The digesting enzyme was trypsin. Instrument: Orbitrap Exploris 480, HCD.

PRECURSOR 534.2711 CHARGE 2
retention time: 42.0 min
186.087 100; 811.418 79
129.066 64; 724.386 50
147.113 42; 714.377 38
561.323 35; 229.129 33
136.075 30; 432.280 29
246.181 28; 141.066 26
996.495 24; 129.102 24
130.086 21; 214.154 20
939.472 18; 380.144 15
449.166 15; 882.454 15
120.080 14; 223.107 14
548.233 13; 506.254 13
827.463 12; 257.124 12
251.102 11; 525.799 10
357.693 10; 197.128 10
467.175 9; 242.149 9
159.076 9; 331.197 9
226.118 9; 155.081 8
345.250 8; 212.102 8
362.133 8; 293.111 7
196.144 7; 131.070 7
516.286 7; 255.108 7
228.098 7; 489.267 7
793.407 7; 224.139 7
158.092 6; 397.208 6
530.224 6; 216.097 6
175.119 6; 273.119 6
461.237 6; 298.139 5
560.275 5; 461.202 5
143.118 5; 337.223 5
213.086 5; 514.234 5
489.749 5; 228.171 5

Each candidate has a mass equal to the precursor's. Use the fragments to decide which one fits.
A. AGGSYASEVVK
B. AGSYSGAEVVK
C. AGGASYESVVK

Answer C: AGGASYESVVK. In terms of matched b and y ions, the counts are 10 for A, 7 for B and 13 for C.

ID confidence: 99%
What each peak is: 129.066 b2 | 129.102 y1-H2O | 130.086 y1-NH3 | 136.075 Y immonium | 141.066 int(AS-H2O) | 147.113 y1 | 158.092 a3 | 159.076 int(AS) | 186.087 b3 | 216.097 int(GAS) | 223.107 int(SY-CO) | 228.171 y2-H2O | 229.129 a4 | 246.181 y2 | 251.102 int(SY) | 257.124 b4 | 273.119 int(GGAS) | 293.111 int(YE) | 345.250 y3 | 362.133 int(SYE-H2O) | 380.144 int(SYE) | 397.208 y7-H2O++ | 432.280 y4 | 461.237 y9-H2O++ | 467.175 int(SYES) | 489.749 y10-H2O++ | 561.323 y5 | 724.386 y6 | 793.407 y7-H2O | 811.418 y7 | 882.454 y8 | 939.472 y9 | 996.495 y10
Apparently also in the isolation window: QILPQASPSK, charge 2, m/z 534.80; its peaks: 242.149 b2 | 331.197 y3 | 489.267 y5 | 714.377 y7 | 827.463 y8